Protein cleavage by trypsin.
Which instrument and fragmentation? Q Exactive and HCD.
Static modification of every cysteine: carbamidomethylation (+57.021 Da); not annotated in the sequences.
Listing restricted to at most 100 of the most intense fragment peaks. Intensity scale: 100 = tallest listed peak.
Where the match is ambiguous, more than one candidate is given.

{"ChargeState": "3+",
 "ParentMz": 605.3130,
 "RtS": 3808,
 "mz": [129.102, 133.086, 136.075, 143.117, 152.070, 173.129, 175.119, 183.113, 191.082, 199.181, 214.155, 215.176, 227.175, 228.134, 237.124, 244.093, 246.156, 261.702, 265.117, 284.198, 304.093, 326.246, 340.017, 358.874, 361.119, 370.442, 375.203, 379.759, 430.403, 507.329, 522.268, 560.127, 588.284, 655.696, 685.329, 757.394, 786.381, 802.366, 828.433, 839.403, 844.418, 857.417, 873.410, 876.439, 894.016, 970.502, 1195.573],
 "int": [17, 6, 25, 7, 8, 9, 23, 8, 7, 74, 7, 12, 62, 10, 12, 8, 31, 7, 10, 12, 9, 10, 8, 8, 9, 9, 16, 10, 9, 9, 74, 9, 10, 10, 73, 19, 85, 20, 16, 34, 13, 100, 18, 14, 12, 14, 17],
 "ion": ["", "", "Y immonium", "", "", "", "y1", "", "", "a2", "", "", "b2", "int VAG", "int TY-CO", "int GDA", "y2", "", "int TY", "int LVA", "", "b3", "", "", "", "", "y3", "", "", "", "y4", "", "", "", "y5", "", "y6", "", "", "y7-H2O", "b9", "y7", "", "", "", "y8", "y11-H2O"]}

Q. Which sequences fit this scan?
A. LLVAGM[Oxidation]GDALATYFEAR
How sure: firm, 99%

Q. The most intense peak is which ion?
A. m/z 857.417 is labelled y7, which refers to the last 7 residues (ATYFEAR), charge 1+.

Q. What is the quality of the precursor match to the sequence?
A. The calculated m/z is 605.3100, so the error is +5.0 ppm.